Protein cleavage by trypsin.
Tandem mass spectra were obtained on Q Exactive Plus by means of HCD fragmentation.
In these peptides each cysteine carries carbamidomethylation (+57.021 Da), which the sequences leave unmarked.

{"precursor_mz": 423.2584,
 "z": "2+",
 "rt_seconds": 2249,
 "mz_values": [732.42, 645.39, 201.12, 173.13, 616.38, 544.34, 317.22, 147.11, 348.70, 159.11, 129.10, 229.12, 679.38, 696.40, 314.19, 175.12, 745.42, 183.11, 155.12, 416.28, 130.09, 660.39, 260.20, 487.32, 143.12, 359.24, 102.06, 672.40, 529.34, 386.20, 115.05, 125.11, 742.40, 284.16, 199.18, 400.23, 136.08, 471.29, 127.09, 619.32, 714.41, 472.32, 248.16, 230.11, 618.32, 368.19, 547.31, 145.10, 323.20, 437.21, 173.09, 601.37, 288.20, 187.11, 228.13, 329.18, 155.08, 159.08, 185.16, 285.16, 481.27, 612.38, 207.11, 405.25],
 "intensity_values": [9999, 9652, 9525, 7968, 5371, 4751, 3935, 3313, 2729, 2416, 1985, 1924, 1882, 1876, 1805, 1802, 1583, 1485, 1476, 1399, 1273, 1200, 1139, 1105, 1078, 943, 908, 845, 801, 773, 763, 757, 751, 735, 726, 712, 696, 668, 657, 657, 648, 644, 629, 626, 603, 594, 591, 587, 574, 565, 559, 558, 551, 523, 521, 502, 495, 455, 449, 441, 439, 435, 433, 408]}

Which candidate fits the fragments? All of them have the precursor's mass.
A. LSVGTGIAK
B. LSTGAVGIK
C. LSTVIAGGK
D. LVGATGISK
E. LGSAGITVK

Candidate B. Series b and y, matched ions: 5 for A, 10 for B, 6 for C, 3 for D and 4 for E.

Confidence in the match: near certain
Labelled peaks: 129.10 = y1-H2O, 130.09 = y1-NH3, 147.11 = y1, 159.08 = TG internal, 173.13 = a2, 183.11 = b2-H2O, 201.12 = b2, 228.13 = GAV internal, 230.11 = TGA internal, 260.20 = y2, 284.16 = b3-H2O, 285.16 = GAVG internal, 314.19 = y7-H2O++, 317.22 = y3, 323.20 = y7++, 329.18 = TGAV internal, 416.28 = y4, 487.32 = y5, 544.34 = y6, 645.39 = y7, 714.41 = y8-H2O, 732.42 = y8